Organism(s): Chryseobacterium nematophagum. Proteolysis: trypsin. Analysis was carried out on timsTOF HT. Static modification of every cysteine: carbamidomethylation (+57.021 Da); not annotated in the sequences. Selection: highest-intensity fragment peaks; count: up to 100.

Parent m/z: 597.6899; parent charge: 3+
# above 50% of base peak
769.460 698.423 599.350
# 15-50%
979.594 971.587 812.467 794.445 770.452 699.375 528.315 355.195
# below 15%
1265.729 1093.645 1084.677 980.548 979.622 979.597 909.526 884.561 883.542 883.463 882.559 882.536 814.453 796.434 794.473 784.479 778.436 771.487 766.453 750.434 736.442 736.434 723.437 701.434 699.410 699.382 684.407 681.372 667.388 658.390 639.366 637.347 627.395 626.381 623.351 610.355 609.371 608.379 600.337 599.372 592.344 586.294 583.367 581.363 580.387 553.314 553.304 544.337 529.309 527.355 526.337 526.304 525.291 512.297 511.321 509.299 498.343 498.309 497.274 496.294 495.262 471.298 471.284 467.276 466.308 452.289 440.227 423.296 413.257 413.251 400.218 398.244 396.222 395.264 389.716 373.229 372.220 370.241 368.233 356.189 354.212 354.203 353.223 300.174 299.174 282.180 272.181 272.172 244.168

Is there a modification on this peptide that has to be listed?
The answer is no.

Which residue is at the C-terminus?
Lysine, i.e. K.

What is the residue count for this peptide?
Residues: 17.

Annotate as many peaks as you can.
ion	m/z
y2	244.17
a2	272.17
internal AVAG	299.17
b2	300.17
y3-H2O	354.21
y3-NH3	355.20
y3	372.22
internal LTGQ	400.22
b3	413.26
internal PIAVA	452.29
y4	471.30
a4	498.34
b4	526.34
y5	528.32
y6	599.35
b5-H2O	609.37
b5	627.40
b6	684.41
y7	698.42
y8	769.46
a7	784.48
b7-H2O	794.45
y16-NH3(2+)	794.47
b7	812.47
y9	882.54
b8	909.53
y10	979.59
b10	1093.65
y13	1265.73

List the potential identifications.
WILLTGQPIAVAGVQPK
How sure: firm

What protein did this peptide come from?
Rieske domain-containing protein (D1631_00695, A0A3M7TC62), residues 116 to 132 (other genes whose proteins hold it: 1).

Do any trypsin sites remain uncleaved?
Missed sites: 0.

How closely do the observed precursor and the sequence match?
By calculation the m/z is 597.6891, which means an error of +1.4 ppm.